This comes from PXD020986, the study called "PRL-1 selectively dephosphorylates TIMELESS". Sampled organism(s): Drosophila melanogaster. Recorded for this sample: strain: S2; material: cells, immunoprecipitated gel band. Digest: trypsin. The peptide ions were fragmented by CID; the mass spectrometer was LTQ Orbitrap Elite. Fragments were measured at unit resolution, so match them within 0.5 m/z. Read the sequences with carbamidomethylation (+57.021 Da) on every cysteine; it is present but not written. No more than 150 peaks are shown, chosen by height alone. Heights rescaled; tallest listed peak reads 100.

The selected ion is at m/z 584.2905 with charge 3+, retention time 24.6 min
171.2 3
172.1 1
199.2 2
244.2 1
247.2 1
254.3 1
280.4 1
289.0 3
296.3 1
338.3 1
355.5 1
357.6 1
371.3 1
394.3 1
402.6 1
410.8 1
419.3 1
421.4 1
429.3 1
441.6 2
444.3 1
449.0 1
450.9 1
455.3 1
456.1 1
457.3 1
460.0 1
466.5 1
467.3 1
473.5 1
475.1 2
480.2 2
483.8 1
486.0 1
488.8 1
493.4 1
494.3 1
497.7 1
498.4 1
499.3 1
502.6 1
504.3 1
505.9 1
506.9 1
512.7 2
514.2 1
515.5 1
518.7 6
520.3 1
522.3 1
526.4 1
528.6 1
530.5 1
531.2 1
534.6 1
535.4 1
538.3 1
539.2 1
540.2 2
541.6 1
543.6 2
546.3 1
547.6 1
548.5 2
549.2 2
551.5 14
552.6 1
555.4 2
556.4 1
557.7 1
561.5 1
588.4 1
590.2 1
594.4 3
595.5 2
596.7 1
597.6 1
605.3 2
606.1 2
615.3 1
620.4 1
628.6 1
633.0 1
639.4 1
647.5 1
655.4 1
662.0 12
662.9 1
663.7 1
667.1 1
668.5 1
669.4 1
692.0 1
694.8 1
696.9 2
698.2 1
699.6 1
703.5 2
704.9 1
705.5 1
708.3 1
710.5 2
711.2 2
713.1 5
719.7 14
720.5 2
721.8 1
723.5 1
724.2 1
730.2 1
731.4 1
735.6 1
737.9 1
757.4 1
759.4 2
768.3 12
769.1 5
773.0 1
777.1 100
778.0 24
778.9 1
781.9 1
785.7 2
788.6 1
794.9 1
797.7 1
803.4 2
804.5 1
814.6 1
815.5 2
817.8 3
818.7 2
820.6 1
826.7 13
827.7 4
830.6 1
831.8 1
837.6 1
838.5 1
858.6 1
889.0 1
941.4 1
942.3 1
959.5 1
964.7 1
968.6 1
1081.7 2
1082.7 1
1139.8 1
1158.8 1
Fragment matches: [(594.4, "y4"), (605.3, "y9²⁺"), (662.0, "y10²⁺"), (719.7, "y11²⁺"), (480.2, "y11³⁺"), (777.1, "y12²⁺"), (826.7, "y13²⁺"), (551.5, "y13³⁺"), (171.2, "a2"), (595.5, "y4+i")]
Proposed peptide: VVDDLKDENEQYRK (0.99)
Formula: C74H119N21O28
Calculated monoisotopic mass: 1749.8533 Da
Precursor mass error: -2.1 ppm
Intensity explained: 47%
Neutral mass: 1749.850 Da
Residues whose order the peaks leave open: K6-E10, Q11-K14